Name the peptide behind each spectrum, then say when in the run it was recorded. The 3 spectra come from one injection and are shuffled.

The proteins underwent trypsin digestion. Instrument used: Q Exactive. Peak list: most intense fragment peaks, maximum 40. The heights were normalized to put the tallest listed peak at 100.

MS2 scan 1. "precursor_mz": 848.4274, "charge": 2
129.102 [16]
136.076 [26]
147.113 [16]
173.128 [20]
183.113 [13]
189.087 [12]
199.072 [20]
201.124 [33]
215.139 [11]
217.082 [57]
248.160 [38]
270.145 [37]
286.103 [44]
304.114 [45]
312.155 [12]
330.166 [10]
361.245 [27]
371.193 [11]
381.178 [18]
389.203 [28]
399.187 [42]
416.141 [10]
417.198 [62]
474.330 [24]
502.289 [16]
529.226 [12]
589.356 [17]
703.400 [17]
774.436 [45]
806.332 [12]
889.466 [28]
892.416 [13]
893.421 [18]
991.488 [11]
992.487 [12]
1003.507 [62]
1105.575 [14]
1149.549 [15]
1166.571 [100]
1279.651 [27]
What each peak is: {"y1": 147.113, "y2": 248.160, "y3": 361.245, "y4": 474.330, "y5": 589.356, "y6": 703.400, "y7": 774.436, "y8": 889.466, "y9": 1003.507, "y10": 1166.571, "y11": 1279.651, "b2": 201.124, "b4": 417.198, "y1-H2O": 129.102, "y10-NH3": 1149.549, "b2-H2O": 183.113, "b3-H2O": 270.145, "b4-H2O": 399.187, "a2": 173.128, "a4": 389.203, "int SE-CO": 189.087, "int SE-H2O": 199.072, "int LT": 215.139, "int SE": 217.082, "int SSE-H2O": 286.103, "int SSE": 304.114, "int SEI-H2O": 312.155, "int SEI": 330.166, "int DAND": 416.141, "imm(Y)": 136.076}
Suggested sequence: ISSEIYNDANDLLTK (99%)
Elution time: 34.9 minutes

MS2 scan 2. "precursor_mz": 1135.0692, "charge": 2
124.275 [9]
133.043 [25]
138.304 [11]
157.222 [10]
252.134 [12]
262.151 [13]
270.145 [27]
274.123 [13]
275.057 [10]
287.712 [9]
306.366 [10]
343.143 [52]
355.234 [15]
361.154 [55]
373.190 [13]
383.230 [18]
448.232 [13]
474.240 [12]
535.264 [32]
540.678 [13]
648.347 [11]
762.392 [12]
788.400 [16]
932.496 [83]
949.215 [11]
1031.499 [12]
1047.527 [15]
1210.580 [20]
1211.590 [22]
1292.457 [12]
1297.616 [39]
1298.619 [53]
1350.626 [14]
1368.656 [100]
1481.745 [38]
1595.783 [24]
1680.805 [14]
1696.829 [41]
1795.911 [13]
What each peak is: {"y2": 262.151, "y3": 448.232, "y4": 535.264, "y5": 648.347, "y6": 762.392, "y8": 932.496, "y9": 1047.527, "y10": 1210.580, "y11": 1297.616, "y12": 1368.656, "y13": 1481.745, "y14": 1595.783, "y15": 1696.829, "y16": 1795.911, "b3": 361.154, "b4": 474.240, "b7": 788.400, "b3-H2O": 343.143, "int C[Carbamidomethyl]L": 274.123, "int C[Carbamidomethyl]LV": 373.190, "imm(C(cam))": 133.043, "y10 M+1": 1211.590, "y11 M+1": 1298.619}
Suggested sequence: LSC[Carbamidomethyl]LVTNLASYDGLNISWSR (99%)
Elution time: 46.7 minutes

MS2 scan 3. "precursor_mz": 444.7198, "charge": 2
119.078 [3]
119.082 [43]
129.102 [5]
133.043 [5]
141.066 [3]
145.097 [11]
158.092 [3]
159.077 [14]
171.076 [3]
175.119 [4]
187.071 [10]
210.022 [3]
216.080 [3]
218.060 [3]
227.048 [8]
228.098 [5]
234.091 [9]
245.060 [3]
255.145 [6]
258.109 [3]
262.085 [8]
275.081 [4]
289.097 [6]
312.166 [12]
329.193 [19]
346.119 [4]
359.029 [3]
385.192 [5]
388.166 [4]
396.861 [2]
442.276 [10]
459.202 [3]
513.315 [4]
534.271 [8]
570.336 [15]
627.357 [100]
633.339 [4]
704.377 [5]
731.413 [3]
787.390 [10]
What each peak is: {"y1": 175.119, "y3": 329.193, "y4": 442.276, "y5": 513.315, "y6": 570.336, "y7": 627.357, "y8": 787.390, "b2": 262.085, "y1-NH3": 158.092, "y2-NH3": 255.145, "y3-NH3": 312.166, "a2": 234.091, "int C[Carbamidomethyl]G": 218.060, "int C[Carbamidomethyl]GG": 275.081, "int C[Carbamidomethyl]GGA": 346.119, "imm(C(cam))": 133.043}
Suggested sequence: TC[Carbamidomethyl]GGAIGPR (99%)
Elution time: 6.7 minutes